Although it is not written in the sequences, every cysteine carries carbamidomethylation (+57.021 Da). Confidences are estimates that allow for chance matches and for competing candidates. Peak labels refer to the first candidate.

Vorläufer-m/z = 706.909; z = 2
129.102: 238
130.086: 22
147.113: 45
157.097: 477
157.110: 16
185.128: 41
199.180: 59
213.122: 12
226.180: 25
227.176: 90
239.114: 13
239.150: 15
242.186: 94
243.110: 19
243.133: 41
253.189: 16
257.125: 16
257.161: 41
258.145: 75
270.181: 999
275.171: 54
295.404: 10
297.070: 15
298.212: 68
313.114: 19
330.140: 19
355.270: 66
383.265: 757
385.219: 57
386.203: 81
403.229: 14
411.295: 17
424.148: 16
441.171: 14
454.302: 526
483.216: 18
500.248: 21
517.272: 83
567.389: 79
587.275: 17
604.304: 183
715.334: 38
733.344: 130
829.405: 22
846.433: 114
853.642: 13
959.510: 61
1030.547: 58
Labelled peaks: 147.113 is y1; 275.171 is y2; 403.229 is y3; 517.272 is y4; 604.304 is y5; 733.344 is y6; 846.433 is y7; 959.510 is y8; 1030.547 is y9; 157.097 is b1; 270.181 is b2; 383.265 is b3; 454.302 is b4; 567.389 is b5; 130.086 is y1-NH3; 257.161 is y2-H2O; 258.145 is y2-NH3; 385.219 is y3-H2O; 386.203 is y3-NH3; 500.248 is y4-NH3; 587.275 is y5-NH3; 715.334 is y6-H2O; 829.405 is y7-NH3; 129.102 is a1; 242.186 is a2; 355.270 is a3; 185.128 is int(IA); 199.180 is int(LI-CO); 227.176 is int(LI); 243.110 is int(NQ); 243.133 is int(LE); 257.125 is int(QQ); 298.212 is int(LIA); 330.140 is int(SNQ); 411.295 is int(LIAL)
Putative peptide: [Carbamyl]-LLIALLESNQQK (prob. 90%)
Mods: carbamylation on the N-terminus | Formula: C62H109N17O20 | Monoisotopic mass: 1411.8035 Da | Intensity explained: 96% | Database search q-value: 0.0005 | Taxon: Homo sapiens | Precursor neutral mass: 1411.803 Da | Residues the ladder does not order: none

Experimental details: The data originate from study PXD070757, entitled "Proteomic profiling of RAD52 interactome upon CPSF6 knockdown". Organism(s): Homo sapiens. The protease here was trypsin. These are HCD spectra acquired on Q Exactive.